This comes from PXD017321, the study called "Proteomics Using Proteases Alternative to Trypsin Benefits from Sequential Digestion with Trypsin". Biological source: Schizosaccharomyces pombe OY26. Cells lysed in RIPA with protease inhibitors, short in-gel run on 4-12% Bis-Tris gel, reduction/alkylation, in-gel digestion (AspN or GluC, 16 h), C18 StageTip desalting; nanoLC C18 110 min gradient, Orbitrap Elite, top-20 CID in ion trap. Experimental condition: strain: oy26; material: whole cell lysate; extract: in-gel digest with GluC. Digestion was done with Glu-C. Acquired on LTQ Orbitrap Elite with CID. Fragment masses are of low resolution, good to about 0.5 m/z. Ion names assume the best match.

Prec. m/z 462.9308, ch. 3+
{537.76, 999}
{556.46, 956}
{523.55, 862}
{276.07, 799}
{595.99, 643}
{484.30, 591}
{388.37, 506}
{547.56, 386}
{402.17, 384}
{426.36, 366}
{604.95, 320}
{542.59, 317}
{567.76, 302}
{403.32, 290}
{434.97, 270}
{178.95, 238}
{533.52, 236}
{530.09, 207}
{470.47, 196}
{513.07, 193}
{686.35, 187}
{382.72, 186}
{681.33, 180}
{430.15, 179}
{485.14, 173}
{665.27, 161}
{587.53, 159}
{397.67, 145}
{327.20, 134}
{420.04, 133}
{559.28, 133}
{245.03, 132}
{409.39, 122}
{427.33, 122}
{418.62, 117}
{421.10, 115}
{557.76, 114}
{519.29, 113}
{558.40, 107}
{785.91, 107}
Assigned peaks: {"178.95": "y(1)", "276.07": "y(2)", "327.20": "b(3)", "420.04": "y(4)", "426.36": "b(4)", "427.33": "b(4) isotope", "434.97": "b(8)^2+", "484.30": "b(9)^2+", "513.07": "b(10)^2+ or b(5)", "519.29": "y(5)", "556.46": "b(11)^2+", "595.99": "b(12)-18^2+", "604.95": "b(12)^2+"}
Match: KVVVSNKIVGSPC[Carbamidomethyl]
Confidence in the match: 99%
Chemical formula: C60H107N17O18S
Mass error: +0.4 ppm
Bonds covered: 6 of 12
Protein match: Heat shock protein 90 homolog (swo1, P41887)
Position in protein: 560-572
Species: Schizosaccharomyces pombe
Neutral mass: 1385.771 Da
Cleavage: one end was not made by the enzyme